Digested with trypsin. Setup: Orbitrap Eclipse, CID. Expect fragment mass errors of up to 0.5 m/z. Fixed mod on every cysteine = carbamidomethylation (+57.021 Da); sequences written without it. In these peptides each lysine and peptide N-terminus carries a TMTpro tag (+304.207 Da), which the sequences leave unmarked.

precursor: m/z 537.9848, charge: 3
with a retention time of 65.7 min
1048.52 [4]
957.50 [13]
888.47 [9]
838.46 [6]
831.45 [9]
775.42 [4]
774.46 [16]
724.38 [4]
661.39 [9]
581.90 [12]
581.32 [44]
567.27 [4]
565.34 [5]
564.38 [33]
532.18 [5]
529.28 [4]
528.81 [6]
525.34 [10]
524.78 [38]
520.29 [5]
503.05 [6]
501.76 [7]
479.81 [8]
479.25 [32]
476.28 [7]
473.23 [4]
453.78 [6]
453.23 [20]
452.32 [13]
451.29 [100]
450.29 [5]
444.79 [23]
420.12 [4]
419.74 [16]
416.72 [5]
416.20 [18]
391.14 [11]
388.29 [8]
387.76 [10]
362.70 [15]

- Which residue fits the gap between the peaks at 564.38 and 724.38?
  It works out to 160.00, which fits cysteine (C) with carbamidomethylation (residue mass 160.03).

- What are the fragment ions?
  {"451.29": "y1 +K", "564.38": "y2 +L", "724.38": "y3 +C", "362.70": "y3^2", "391.14": "y4^2 +G", "838.46": "y5 +G", "419.74": "y5^2", "476.28": "y6^2 +I", "661.39": "b3 +VQE", "774.46": "b4 +I", "387.76": "b4^2", "831.45": "b5 +G", "416.20": "b5^2", "888.47": "b6 +G", "444.79": "b6^2", "1048.52": "b7 +C", "524.78": "b7^2", "581.32": "b8^2 +L", "452.32": "y1+i", "565.34": "y2+i", "775.42": "b4+i"}

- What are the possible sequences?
  VQEIGGCLK (0.99)

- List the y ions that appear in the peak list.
  y1, y2, y3, y4, y5 and y6.

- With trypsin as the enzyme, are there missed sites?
  Missed sites: 0.

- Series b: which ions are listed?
  b3, b4, b5, b6, b7 and b8.

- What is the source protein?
  DNA polymerase III delta prime subunit (KY5_4368, A0A291QCZ8), residues 246 to 254.